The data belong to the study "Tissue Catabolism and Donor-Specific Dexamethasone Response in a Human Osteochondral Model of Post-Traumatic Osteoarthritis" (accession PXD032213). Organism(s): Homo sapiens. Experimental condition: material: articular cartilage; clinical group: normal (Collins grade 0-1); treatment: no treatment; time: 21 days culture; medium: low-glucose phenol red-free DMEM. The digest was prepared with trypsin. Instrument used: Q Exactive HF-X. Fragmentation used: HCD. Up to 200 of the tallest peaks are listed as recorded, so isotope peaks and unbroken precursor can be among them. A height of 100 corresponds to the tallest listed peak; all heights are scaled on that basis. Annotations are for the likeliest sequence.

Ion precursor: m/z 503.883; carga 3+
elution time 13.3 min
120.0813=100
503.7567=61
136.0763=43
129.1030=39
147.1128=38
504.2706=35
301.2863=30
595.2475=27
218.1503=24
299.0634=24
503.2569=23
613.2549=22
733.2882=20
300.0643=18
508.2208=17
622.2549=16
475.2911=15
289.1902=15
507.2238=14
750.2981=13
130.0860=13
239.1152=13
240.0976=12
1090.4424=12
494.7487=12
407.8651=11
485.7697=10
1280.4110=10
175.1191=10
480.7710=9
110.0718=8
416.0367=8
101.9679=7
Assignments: 110.0718 imm(H), 120.0813 imm(F), 129.1030 y1-H2O, 130.0860 y1-NH3, 147.1128 y1, 218.1503 y2, 239.1152 a2, 507.2238 y4, 508.2208 b5-H2O, 595.2475 b6-H2O, 613.2549 b6, 622.2549 y5, 733.2882 y6-NH3, 750.2981 y6
First choice: HEGTTSFQDC[Carbamidomethyl]EAK
Chance of being right: 0.99
Not ruled out: none found
Modifications: carbamidomethylation on C10
Monoisotopic mass: 1508.6202 Da
Matched intensity: 50%
Bonds covered: 6 of 12
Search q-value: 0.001
From protein: Signal peptide, CUB and EGF-like domain-containing protein 1 (SCUBE1, Q8IWY4)
Taxon: Homo sapiens
Residues the ladder does not order: H1-S6, C10-E11